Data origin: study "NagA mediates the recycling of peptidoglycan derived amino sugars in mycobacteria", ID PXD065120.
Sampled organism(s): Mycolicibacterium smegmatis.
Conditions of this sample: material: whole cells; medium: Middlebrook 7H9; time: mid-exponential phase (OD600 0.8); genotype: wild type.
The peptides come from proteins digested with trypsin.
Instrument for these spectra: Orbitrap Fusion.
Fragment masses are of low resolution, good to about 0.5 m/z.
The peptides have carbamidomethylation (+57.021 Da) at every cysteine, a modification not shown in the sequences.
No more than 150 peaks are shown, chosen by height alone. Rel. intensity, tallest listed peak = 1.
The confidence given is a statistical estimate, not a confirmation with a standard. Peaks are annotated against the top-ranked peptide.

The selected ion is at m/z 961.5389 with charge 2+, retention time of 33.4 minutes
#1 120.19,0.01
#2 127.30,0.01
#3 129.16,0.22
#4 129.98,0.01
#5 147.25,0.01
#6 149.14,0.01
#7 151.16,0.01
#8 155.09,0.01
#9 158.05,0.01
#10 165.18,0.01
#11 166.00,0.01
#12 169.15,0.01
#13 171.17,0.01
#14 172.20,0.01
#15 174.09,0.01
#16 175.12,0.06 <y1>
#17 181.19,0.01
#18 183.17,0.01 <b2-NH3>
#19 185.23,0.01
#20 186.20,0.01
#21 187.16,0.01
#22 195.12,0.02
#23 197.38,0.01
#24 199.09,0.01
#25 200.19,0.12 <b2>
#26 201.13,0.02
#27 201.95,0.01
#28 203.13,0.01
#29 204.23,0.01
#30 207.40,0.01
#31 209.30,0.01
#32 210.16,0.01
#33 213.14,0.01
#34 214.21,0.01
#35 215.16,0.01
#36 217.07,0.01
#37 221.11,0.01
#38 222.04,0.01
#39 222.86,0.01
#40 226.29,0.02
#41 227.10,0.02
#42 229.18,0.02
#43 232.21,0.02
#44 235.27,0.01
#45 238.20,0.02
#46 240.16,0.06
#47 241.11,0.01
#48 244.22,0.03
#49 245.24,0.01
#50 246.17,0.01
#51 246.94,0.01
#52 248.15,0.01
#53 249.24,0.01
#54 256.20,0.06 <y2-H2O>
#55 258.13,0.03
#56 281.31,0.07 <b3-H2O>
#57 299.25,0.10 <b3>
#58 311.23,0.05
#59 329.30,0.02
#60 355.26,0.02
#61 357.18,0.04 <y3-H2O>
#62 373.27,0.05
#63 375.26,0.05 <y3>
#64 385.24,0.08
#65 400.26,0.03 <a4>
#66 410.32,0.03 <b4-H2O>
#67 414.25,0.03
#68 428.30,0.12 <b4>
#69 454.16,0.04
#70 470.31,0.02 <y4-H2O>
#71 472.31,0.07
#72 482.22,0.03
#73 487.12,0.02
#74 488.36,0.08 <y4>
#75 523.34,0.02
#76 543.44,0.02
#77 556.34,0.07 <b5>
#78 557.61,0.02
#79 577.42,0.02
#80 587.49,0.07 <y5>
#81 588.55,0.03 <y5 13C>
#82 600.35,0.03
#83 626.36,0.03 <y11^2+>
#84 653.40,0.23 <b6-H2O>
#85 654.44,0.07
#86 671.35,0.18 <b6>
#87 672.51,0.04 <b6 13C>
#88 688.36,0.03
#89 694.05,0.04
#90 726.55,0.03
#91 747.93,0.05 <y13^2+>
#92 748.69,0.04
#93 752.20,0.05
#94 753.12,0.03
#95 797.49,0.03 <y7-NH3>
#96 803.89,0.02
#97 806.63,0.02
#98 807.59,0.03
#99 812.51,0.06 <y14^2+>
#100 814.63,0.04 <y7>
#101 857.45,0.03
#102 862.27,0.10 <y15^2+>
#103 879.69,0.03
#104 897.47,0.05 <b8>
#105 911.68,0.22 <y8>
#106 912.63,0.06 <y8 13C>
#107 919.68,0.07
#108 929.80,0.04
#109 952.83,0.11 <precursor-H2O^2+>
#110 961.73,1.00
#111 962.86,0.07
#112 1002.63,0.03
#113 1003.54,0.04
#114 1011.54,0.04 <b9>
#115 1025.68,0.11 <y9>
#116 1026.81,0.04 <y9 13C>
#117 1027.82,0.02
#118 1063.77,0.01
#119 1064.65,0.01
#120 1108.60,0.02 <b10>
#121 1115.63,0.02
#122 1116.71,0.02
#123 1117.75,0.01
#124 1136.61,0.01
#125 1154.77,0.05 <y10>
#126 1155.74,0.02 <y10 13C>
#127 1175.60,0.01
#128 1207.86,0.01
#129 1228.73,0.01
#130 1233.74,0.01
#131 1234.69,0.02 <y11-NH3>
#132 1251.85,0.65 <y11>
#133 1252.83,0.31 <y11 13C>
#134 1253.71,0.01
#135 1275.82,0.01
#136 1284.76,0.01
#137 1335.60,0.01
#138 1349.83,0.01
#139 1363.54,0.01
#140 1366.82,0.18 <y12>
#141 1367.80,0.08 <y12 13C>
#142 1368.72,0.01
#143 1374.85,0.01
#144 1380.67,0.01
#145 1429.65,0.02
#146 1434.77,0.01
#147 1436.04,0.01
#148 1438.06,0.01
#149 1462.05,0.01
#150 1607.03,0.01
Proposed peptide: AKVEKDPENPQVVLTVR
Match probability: 99%
PTMs: none | Formula: C84H144N24O27 | Calculated mass: 1921.0633 Da | Backbone bonds with an ion: 13 of 16 | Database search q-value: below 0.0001 | Observed mass: 1921.063 Da